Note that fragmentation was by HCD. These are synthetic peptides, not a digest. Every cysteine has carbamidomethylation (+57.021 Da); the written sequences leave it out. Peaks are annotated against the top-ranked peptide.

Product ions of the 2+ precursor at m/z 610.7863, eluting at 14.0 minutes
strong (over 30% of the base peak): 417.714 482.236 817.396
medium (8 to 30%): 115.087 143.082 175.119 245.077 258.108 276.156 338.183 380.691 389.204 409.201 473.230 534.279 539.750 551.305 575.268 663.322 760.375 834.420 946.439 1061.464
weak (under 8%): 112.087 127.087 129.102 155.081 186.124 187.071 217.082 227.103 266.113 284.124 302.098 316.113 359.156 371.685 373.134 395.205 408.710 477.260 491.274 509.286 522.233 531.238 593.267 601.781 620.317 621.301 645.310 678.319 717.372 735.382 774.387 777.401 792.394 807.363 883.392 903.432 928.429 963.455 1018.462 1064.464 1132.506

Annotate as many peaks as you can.
m/z 175.119: y(1)+ +R
m/z 338.183: y(2)+ +Y
m/z 551.305: y(4)+ +GR
m/z 777.401: y(6)+ +PE
m/z 389.204: y(6)++
m/z 834.420: y(7)+ +G
m/z 417.714: y(7)++
m/z 482.236: y(8)++ +E
m/z 539.750: y(9)++ +D
m/z 575.268: y(10)++ +A
m/z 143.082: b(2)+ +AA
m/z 258.108: b(3)+ +D
m/z 883.392: b(9)+
m/z 477.260: y(3)-NH3+
m/z 534.279: y(4)-NH3+
m/z 663.322: y(5)-NH3+
m/z 760.375: y(6)-NH3+
m/z 380.691: y(6)-NH3++
m/z 817.396: y(7)-NH3+
m/z 408.710: y(7)-H2O++
m/z 409.201: y(7)-NH3++
m/z 946.439: y(8)-NH3+
m/z 473.230: y(8)-H2O++
m/z 1061.464: y(9)-NH3+
m/z 531.238: y(9)-NH3++
m/z 1132.506: y(10)-NH3+
m/z 115.087: a(2)+
m/z 601.781: parent-H2O++
m/z 127.087: internal GP-CO
m/z 155.081: internal GP
m/z 187.071: internal AD
m/z 217.082: internal DE-CO
m/z 227.103: internal PE
m/z 245.077: internal DE
m/z 266.113: internal EGP-H2O
m/z 284.124: internal EGP
m/z 302.098: internal DEG
m/z 316.113: internal ADE
m/z 373.134: internal ADEG
m/z 112.087: immonium R-NH3

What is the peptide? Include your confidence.
AADEGPEGRYR
Estimated confidence: 99%

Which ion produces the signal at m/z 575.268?
For m/z 575.268, the assignment is y(10)++: the last 10 residues (ADEGPEGRYR), charge 2+.

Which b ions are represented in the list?
b2, b3 and b9.

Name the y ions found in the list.
y1, y2, y4, y6, y7, y8, y9 and y10.